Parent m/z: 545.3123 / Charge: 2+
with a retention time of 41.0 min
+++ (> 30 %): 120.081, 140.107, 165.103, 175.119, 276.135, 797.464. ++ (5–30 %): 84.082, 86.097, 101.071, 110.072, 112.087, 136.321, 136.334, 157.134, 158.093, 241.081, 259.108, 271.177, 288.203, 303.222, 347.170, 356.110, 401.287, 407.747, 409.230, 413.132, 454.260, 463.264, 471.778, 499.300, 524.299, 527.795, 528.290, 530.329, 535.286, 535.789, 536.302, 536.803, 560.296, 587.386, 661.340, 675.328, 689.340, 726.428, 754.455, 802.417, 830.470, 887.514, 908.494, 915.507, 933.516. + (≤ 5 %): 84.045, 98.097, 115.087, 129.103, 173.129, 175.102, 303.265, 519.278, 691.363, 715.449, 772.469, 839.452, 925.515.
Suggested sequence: FQAGRELLR
Certainty: confident
Elemental formula: C48H80N16O13 | Calculated mass: 1088.6091 Da | Error: +0.9 ppm | Cleavages seen: 7 of 8 | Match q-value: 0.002 | Residues the ladder does not order: G4-R5
Identified fragments: {"84.05": "imm. E-H2O", "86.10": "imm. L/I", "101.07": "imm. Q", "112.09": "imm. R-NH3", "120.08": "imm. F", "158.09": "y1-NH3", "175.12": "y1", "259.11": "b2-NH3", "271.18": "y2-NH3", "276.14": "b2", "288.20": "y2", "347.17": "b3", "401.29": "y3", "407.75": "y7(2+)", "463.26": "y8-NH3(2+)", "471.78": "y8(2+)", "530.33": "y4", "536.30": "prec-H2O(2+)", "536.80": "prec-NH3(2+)", "560.30": "b5", "661.34": "a6", "689.34": "b6", "726.43": "y6-NH3", "797.46": "y7-NH3", "802.42": "b7", "887.51": "a8", "915.51": "b8", "925.52": "y8-NH3"}

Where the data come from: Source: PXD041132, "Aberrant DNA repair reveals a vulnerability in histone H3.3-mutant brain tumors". Sample from Homo sapiens. The sample: strain: U2OS; material: cells (histone gel bands from total extract). Enzyme: trypsin. The fragmentation method was HCD, and the measurements were made on Q Exactive HF.